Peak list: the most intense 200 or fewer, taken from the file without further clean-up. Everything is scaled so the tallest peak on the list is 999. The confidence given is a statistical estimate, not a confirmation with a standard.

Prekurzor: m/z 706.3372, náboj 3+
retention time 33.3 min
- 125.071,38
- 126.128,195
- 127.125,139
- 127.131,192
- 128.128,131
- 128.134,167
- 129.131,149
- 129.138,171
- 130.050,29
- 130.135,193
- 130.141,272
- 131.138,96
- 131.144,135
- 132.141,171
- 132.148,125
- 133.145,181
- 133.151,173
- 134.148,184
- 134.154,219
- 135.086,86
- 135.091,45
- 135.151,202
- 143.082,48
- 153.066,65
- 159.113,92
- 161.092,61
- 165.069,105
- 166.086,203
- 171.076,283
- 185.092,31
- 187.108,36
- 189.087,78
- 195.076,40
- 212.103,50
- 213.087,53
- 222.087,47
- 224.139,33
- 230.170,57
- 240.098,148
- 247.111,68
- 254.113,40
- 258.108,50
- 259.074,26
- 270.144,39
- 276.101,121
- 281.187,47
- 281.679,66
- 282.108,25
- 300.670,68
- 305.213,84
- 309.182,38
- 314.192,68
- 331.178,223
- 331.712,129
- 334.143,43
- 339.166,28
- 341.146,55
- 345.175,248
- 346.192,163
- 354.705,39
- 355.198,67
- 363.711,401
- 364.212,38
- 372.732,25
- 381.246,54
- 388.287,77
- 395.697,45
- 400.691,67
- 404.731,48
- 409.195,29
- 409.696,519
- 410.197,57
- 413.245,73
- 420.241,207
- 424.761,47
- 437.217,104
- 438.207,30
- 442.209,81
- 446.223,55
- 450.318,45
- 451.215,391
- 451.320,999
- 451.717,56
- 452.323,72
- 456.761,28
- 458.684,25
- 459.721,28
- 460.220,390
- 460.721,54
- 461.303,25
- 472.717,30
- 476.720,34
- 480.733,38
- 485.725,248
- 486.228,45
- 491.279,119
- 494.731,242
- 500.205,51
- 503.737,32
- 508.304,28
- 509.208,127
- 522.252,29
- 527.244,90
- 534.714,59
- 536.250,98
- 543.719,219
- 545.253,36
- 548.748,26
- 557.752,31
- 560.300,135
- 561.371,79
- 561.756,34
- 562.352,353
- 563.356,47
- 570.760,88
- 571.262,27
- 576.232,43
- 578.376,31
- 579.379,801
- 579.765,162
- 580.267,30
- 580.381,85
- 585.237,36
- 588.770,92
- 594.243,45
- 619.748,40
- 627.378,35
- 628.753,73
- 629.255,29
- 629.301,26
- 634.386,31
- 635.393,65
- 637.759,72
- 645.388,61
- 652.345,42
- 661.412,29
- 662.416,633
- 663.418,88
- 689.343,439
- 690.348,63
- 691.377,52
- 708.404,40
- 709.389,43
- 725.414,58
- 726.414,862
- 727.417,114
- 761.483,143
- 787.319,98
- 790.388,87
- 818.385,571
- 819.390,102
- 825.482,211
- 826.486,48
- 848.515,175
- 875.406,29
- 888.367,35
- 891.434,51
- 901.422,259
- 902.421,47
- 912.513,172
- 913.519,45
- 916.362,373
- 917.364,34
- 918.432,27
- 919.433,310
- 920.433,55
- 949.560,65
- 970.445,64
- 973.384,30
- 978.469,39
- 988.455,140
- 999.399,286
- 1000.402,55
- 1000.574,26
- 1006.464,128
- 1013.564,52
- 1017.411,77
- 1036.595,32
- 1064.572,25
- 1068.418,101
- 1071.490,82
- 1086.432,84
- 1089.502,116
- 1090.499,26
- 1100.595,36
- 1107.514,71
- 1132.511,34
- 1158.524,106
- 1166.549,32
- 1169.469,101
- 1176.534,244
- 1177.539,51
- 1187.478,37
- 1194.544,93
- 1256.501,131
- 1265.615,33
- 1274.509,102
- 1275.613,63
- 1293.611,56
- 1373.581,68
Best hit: (tmtpro)-DAS(ph)EETSTSVM(ox)QK(tmtpro)
Posterior probability: 99%
PTMs: a TMTpro tag on the N-terminus, phosphorylation on S3, oxidation on M11 and a TMTpro tag on K13; Elemental formula: C71[13C]14H144N17[15N]4O36PS; Theoretical neutral mass: 2115.9892 Da; Explained intensity: 61%; Bonds covered: 11 of 12; Observed mass: 2115.990 Da; Residues whose order the peaks leave open: S3-E4
Interpreted peaks: tag reporter (126.13), tag reporter (127.13), tag reporter (127.13), tag reporter (128.13), tag reporter (128.13), tag reporter (129.13), tag reporter (129.14), tag reporter (130.14), tag reporter (130.14), tag reporter (131.14), tag reporter (131.14), tag reporter (132.14), tag reporter (132.15), tag reporter (133.15), tag reporter (133.15), tag reporter (134.15), tag reporter (134.15), tag reporter (135.15), SV-CO internal (159.11), TS-CO internal (161.09), TS-H2O internal (171.08), SV internal (187.11), TS internal (189.09), VM(ox) internal (247.11), M(ox)Q internal (276.10), y2-NH3++ (281.68), whole tag (305.21), y3-CH4SO++ (331.71), SVM(ox) internal (334.14), y3-NH3++ (355.20), y3++ (363.71), y3++ M+1 (364.21), y4-CH4SO++ (381.25), y4-NH3++ (404.73), y4++ (413.25), b1 (420.24), y5-CH4SO++ (424.76), y1 (451.32), y1 M+1 (452.32), y5++ (456.76), b2 (491.28), b3-H3PO4 (560.30), y2-H2O (561.37), y2-NH3 (562.35), y2-NH3 M+1 (563.36), y2 (579.38), y2 M+1 (580.38), y3-CH4SO (662.42), y3-CH4SO M+1 (663.42), b4-H3PO4 (689.34), b4-H3PO4 M+1 (690.35), y3-H2O (708.40), y3-NH3 (709.39), y3 (726.41), y3 M+1 (727.42), y4-CH4SO (761.48), b4 (787.32), b5-H3PO4 (818.39), b5-H3PO4 M+1 (819.39), y4 (825.48), y4 M+1 (826.49), y5-CH4SO (848.52), a5 (888.37), y5 (912.51), y5 M+1 (913.52), b5 (916.36), b5 M+1 (917.36), b6-H3PO4 (919.43), b6-H3PO4 M+1 (920.43), y6-CH4SO (949.56), b6-H2O (999.40), b6-H2O M+1 (1000.40), b7-H3PO4 (1006.46), y6 (1013.56), b6 (1017.41), y7-CH4SO (1036.60), b7-H2O (1086.43), y7 (1100.60), b8-H3PO4 (1107.51), b8-H2O (1187.48), b9-H3PO4 (1194.54), b9-H2O (1274.51), b10-H3PO4 (1293.61), b10-H2O (1373.58)

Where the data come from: Sample species: Homo sapiens. Conditions of this sample: run type: fraction series; extract: Fe-NTA phosphopeptide enrichment; fraction: 21. Cleavage enzyme: trypsin. Run on Orbitrap Ascend, fragmented with HCD.